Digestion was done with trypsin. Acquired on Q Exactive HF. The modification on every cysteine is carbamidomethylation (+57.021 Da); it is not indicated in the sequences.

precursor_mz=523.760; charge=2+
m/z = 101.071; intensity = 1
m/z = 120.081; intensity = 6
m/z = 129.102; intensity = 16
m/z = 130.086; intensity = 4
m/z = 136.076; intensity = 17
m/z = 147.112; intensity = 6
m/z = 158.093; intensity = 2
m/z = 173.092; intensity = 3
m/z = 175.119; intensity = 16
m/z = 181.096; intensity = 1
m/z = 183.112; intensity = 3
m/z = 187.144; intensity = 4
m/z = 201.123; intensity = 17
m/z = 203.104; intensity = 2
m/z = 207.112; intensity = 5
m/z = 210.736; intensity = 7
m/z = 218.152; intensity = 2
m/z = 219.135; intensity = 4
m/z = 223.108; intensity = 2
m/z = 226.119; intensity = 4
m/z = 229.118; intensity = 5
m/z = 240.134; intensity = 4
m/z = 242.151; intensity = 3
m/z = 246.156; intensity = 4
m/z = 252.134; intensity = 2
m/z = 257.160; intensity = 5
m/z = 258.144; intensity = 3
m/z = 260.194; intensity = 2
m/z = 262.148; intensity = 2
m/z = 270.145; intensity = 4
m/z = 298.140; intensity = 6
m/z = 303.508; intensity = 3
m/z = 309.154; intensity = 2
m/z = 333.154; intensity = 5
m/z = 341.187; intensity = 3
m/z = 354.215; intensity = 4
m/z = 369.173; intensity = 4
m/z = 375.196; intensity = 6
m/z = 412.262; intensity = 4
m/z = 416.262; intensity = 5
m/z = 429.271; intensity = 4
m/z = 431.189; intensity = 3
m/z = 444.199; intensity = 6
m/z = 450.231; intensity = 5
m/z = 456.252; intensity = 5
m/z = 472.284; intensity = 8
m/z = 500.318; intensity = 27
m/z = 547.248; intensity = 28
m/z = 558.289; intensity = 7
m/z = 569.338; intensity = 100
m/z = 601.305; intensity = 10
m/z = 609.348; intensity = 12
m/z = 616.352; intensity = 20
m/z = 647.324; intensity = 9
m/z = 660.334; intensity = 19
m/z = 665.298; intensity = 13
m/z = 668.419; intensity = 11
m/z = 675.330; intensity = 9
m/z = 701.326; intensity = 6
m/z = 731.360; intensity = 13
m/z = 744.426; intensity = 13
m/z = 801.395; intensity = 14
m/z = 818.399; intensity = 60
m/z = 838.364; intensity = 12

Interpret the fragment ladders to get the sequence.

The precursor at m/z 523.760, charge 2+, has a neutral mass of 1045.505 Da.

y series from the C-terminal end, starting value H2O + H+ (19.018):
y1 175.119: +156.101 = R
y2 246.156: +71.037 = A
y3 375.196: +129.040 = E
y5 547.248: +172.052 = tentatively D + G, order unknown
y6 660.334: +113.086 = L/I
y7 731.360: +71.026 = A
y8 818.399: +87.039 = S
End of the y ladder to MH+: 228.11 = tentatively D + L/I, or E + V, order unknown

Together the steps give (228.11 Da)SAL(172.052 Da)EAR, with each open stretch written as its mass. Read L as L or I.

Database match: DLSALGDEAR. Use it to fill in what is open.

228.11: DL, 228.111 by calculation
172.052: GD, 172.048 by calculation
Peptide mass: 1045.504 Da (calculated).

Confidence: 99%
Peaks accounted for: 158.093 [y1-NH3], 175.119 [y1], 201.123 [a2], 229.118 [b2], 242.151 [internal ALG], 246.156 [y2], 298.140 [b3-H2O], 369.173 [b4-H2O], 375.196 [y3], 547.248 [y5], 660.334 [y6], 731.360 [y7], 818.399 [y8]